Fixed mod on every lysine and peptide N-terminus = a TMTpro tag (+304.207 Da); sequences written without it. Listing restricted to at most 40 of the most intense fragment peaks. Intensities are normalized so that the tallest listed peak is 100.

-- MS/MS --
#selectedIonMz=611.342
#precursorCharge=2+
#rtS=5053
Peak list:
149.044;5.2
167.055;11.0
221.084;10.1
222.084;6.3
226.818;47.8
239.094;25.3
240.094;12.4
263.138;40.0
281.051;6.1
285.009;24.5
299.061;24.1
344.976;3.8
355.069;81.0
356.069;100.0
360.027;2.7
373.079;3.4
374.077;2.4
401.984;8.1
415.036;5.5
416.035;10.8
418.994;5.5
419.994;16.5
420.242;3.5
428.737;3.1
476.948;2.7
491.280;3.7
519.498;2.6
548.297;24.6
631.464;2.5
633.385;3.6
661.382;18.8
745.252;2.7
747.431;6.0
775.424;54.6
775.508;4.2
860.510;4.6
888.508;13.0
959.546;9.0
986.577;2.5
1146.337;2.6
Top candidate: DAGLNIAPF
Certainty: confident
Alternatives: none
Modified residues: only the fixed ones; Elemental formula: C50[13C]7H89N11[15N]2O16; Intensity explained: 29%; Bonds covered: 7 of 8; Neutral mass: 1220.669 Da; Residues whose order the peaks leave open: P8-F9
Annotation: 263.138 is y2, 420.242 is b1, 491.280 is b2, 548.297 is b3, 633.385 is a4, 661.382 is b4, 747.431 is a5, 775.424 is b5, 860.510 is a6, 888.508 is b6, 959.546 is b7

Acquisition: The protease here was trypsin. Which instrument? Orbitrap Fusion Lumos.